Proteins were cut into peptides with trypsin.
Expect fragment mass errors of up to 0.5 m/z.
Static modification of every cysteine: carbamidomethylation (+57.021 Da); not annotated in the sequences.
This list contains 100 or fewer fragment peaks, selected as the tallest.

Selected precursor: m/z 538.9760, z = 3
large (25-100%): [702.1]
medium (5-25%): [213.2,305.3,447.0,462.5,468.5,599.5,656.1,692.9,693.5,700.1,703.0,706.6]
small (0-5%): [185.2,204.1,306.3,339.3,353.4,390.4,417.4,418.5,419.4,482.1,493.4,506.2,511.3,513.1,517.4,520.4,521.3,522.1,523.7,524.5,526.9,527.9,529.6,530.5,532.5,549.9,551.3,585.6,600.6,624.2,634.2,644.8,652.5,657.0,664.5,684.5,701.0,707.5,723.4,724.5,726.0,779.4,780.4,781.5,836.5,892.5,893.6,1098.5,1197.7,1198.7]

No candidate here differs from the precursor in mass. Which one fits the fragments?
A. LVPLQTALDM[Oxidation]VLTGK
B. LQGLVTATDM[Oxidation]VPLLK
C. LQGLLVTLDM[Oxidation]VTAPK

Answer: A
b and y ion matches: 19 for A, 1 for B and 1 for C.

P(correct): 99%
Fragment annotation: 185.2 is a2 | 213.2 is b2 | 305.3 is y3 | 353.4 is b7-H2O++ | 447.0 is y8++ | 517.4 is y5 | 549.9 is b10++ | 599.5 is b11++ | 656.1 is b12++ | 692.9 is y13-H2O++ | 702.1 is y13++ | 706.6 is b13++ | 723.4 is b7 | 724.5 is b7 13C | 779.4 is y7 | 780.4 is y7 13C | 836.5 is b8 | 892.5 is y8 | 893.6 is y8 13C | 1197.7 is b11 | 1198.7 is b11 13C